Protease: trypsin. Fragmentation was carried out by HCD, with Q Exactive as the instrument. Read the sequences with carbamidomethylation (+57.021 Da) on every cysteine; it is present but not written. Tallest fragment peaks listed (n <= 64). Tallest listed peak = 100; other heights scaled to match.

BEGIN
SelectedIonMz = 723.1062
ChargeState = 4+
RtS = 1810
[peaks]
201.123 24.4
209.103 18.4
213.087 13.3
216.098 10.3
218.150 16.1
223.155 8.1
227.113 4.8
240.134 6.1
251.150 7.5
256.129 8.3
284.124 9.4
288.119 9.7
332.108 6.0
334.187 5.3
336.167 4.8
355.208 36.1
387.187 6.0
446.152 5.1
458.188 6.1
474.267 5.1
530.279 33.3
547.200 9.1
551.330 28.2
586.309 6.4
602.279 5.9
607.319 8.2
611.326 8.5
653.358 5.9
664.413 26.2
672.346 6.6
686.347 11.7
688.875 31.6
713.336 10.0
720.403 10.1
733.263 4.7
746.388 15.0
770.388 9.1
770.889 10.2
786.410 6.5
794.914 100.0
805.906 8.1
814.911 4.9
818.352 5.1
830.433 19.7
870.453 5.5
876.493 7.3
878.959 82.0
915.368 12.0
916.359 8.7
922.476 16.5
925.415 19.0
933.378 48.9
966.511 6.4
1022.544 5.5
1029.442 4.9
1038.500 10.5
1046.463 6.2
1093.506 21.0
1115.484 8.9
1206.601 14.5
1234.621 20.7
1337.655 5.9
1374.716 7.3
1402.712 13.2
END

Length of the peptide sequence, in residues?
Its length is 27 residues.

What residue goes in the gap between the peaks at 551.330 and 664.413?
The distance between the peaks is 113.083, which fits the residue mass of leucine or isoleucine (L/I), 113.084.

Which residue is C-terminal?
Lysine, i.e. K.

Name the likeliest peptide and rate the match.
VTGETNTDDLSPAPDAWSRPDIPVHAK
Estimated confidence: firm, 99%
Also possible: none

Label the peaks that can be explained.
218.15 y2 | 355.21 y3 | 551.33 y5 | 664.41 y6 | 876.49 y8 | 653.36 y11++ | 688.88 y12++ | 746.39 y13++ | 794.91 y14++ | 530.28 y14+++ | 830.43 y15++ | 878.96 y16++ | 586.31 y16+++ | 922.48 y17++ | 201.12 b2 | 387.19 b4 | 602.28 b6 | 818.35 b8 | 933.38 b9 | 1046.46 b10 | 870.45 y16-NH3++ | 240.13 b3-H2O | 915.37 b9-H2O | 916.36 b9-NH3 | 1029.44 b10-NH3 | 1115.48 b11-H2O | 209.10 internal HA | 213.09 internal PD | 216.10 internal TN | 256.13 internal SPA | 284.12 internal APD | 288.12 internal TGE | 332.11 internal TDD | 334.19 internal PVH | 446.15 internal NTDD | 713.34 internal PDAWSR

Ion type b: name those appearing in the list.
b2, b4, b6, b8, b9 and b10.